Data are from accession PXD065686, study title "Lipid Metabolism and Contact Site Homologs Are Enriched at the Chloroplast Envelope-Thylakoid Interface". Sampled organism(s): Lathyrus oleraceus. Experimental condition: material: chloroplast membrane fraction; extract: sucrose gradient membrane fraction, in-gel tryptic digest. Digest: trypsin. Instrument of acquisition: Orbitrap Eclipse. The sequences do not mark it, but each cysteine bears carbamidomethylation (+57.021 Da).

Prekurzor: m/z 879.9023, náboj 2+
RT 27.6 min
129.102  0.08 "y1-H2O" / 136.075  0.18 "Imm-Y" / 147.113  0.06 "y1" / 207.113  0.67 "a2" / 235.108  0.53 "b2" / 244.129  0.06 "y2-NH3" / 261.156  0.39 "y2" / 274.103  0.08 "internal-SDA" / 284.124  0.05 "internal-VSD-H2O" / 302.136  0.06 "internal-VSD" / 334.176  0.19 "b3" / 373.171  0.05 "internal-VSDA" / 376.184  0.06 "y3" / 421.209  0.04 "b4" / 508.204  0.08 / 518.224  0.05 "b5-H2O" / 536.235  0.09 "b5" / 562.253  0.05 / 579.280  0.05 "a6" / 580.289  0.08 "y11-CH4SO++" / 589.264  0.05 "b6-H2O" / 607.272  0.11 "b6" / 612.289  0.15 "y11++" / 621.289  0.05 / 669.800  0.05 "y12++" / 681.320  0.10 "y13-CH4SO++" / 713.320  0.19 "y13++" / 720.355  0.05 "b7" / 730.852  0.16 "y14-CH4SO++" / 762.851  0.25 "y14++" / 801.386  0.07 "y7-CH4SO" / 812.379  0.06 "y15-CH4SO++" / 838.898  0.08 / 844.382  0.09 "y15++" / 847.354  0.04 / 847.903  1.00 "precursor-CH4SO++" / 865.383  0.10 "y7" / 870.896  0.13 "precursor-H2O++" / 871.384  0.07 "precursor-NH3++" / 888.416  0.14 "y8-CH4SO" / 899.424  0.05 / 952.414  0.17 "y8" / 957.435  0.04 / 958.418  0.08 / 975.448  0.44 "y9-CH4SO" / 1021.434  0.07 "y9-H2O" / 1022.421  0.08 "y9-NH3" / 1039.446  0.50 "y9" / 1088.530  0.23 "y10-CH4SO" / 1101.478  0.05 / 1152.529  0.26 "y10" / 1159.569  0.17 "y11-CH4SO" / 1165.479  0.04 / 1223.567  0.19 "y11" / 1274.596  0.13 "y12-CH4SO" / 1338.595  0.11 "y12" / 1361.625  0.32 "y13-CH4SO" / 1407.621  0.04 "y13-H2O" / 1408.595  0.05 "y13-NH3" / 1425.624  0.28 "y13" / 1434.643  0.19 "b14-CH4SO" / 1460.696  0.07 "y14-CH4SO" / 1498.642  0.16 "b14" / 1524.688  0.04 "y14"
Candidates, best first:
1. AYVSDALSSGRM[+15.9949]EDNK (firm, 99%)
Mods: oxidation on M12
Chemical formula: C71H115N21O29S
Monoisotopic mass: 1757.7890 Da
Error: +0.6 ppm
Intensity explained: 94%
Bond coverage: 12 of 15
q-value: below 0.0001
Neutral mass: 1757.790 Da
Order not shown by the fragments: G10-E13